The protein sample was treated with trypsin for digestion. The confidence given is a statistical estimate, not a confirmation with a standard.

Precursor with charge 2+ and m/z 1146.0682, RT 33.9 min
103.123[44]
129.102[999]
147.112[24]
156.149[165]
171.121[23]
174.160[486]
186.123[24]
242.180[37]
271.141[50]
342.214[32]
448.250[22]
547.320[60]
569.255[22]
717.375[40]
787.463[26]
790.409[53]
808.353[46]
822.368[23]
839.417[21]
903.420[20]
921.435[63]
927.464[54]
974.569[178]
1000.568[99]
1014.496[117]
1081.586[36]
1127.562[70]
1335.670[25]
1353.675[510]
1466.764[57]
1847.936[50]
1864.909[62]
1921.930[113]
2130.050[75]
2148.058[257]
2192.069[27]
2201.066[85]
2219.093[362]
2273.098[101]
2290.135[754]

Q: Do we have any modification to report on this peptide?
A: No modifications to list.

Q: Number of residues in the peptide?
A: Number of residues: 23.

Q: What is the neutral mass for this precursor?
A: That works out to 2290.122 Da: (m/z − 1.00728) × 2.

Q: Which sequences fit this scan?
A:
1. VGNVGPDDALPEISHAGDVATTR (99%)

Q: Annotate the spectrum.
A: y4+ = 448.250; y5+ = 547.320; y8+ = 790.409; y9+ = 927.464; y10+ = 1014.496; y13+ = 1353.675; y14+ = 1466.764; y18+ = 1864.909; y19+ = 1921.930; y22+ = 2192.069; b3+ = 271.141; y13-H2O+ = 1335.670; b9-NH3+ = 808.353; b10-NH3+ = 921.435; a2+ = 129.102

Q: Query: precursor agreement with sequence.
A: The theoretical value, m/z 1146.0668, yields a relative error of +1.3 ppm.

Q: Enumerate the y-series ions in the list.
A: y4, y5, y8, y9, y10, y13, y14, y18, y19 and y22.